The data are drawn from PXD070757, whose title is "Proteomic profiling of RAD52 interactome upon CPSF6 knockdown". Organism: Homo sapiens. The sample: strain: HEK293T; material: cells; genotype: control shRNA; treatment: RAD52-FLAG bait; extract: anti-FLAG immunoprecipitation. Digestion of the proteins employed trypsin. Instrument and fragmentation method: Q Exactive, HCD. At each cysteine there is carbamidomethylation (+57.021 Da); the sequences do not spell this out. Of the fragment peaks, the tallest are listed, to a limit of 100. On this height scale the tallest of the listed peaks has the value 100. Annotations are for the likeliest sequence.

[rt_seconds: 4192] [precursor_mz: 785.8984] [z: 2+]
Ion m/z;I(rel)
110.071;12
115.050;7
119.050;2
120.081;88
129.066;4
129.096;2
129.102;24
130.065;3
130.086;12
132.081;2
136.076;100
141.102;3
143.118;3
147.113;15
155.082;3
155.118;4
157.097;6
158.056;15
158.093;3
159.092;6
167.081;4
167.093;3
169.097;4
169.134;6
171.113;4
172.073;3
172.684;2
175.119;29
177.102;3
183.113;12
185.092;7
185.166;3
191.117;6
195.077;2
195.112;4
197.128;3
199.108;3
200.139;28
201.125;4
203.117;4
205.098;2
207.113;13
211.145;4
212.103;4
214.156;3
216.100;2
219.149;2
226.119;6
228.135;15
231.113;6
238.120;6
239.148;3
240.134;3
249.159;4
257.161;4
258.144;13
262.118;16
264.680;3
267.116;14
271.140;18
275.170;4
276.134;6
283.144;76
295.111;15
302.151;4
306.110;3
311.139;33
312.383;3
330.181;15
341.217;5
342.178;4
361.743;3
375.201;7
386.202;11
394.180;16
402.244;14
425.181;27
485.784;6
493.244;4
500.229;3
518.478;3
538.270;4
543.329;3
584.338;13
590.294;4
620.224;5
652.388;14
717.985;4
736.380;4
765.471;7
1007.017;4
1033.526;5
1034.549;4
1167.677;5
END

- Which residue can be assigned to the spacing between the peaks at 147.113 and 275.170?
  The separation is 128.057, consistent with glutamine (Q) at residue mass 128.059.

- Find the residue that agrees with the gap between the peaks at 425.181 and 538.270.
  That is a gap of 113.089, so it matches leucine or isoleucine (L/I) (residue mass 113.084).

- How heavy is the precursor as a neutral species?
  Multiplying (m/z − 1.00728) by 2 gives a neutral mass of 1569.782 Da.

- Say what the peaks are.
  m/z 147.113: y1 +K
m/z 275.170: y2 +Q
m/z 590.294: y4 +WE
m/z 1033.526: y8
m/z 311.139: b2 +YF
m/z 425.181: b3 +N
m/z 538.270: b4 +I
m/z 129.102: y1-H2O
m/z 130.086: y1-NH3
m/z 257.161: y2-H2O
m/z 258.144: y2-NH3
m/z 386.202: y3-H2O
m/z 283.144: a2
m/z 200.139: int. NI-CO
m/z 228.135: int. NI
m/z 262.118: int. FN
m/z 341.217: int. NIL
m/z 375.201: int. FNI
m/z 120.081: immonium F
m/z 136.076: immonium Y
m/z 159.092: immonium W

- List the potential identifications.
  YFNILTTQWEQK
Posterior probability: 0.99

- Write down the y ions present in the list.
  y1, y2, y4 and y8.

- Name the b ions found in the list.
  b2, b3 and b4.